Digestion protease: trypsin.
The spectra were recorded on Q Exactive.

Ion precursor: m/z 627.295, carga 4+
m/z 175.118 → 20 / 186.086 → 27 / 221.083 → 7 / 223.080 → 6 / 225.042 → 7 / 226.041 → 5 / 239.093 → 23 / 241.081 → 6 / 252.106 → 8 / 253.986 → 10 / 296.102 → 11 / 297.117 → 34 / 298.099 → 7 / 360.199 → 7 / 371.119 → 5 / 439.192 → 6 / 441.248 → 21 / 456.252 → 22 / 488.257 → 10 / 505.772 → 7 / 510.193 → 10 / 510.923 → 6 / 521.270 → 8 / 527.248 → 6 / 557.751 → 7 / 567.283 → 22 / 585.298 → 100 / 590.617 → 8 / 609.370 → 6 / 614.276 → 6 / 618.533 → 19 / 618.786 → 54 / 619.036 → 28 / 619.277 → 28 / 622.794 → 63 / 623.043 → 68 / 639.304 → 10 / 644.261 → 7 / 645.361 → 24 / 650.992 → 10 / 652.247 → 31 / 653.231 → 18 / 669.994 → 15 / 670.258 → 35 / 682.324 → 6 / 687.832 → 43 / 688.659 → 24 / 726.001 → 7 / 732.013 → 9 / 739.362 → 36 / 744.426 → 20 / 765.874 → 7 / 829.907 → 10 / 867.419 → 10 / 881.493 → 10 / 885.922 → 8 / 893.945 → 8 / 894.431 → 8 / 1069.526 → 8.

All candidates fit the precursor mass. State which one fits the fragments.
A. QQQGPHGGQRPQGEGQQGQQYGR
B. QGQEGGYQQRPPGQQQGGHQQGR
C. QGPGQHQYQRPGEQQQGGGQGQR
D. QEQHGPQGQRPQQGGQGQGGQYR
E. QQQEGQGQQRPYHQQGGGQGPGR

Candidate B: QGQEGGYQQRPPGQQQGGHQQGR.

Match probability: 99%
Peak assignments: y1 = 175.118 | b2 = 186.086 | int. GGH = 252.106 | b3-NH3 = 297.117 | y3 = 360.199 | y4 = 488.257 | y14^3 = 510.923 | b10-H2O^2 = 557.751 | p-H2O^4 = 622.794 | p-NH3^4 = 623.043 | y12^2 = 639.304 | y6 = 682.324 | y13^2 = 687.832 | y19^3 = 688.659 | y7 = 739.362 | y14^2 = 765.874 | y15^2 = 829.907 | y8 = 867.419 | y16^2 = 893.945